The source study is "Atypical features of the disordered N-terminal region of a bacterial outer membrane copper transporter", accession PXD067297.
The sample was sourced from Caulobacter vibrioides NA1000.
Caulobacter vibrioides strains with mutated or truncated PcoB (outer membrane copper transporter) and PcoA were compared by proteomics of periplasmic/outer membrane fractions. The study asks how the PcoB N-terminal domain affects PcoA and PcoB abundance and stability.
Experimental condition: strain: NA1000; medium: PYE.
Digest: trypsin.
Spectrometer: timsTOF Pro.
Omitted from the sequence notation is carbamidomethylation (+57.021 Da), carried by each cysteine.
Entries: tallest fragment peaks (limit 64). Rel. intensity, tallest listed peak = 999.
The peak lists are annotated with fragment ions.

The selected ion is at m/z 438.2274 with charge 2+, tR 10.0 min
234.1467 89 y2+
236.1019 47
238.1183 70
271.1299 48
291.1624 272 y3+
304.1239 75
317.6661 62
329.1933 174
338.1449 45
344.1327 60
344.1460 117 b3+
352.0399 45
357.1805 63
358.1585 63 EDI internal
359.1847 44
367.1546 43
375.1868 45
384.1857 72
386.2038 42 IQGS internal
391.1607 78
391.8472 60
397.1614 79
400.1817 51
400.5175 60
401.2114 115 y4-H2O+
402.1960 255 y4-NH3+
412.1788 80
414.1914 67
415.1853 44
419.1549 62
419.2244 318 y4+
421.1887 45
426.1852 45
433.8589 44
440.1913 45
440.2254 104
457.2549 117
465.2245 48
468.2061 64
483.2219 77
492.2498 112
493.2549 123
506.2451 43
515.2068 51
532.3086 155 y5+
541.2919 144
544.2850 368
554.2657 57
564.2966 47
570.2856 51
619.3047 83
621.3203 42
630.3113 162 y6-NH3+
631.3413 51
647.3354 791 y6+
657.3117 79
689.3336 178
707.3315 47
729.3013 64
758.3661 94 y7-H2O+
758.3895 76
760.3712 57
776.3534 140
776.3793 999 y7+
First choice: VEDIQGSK
Conf.: firm
Chemical formula: C36H62N10O15 | Precursor error: +0.7 ppm | Share of listed intensity explained: 47% | Cleavages seen: 6 of 7 | Residues the ladder does not order: S7-K8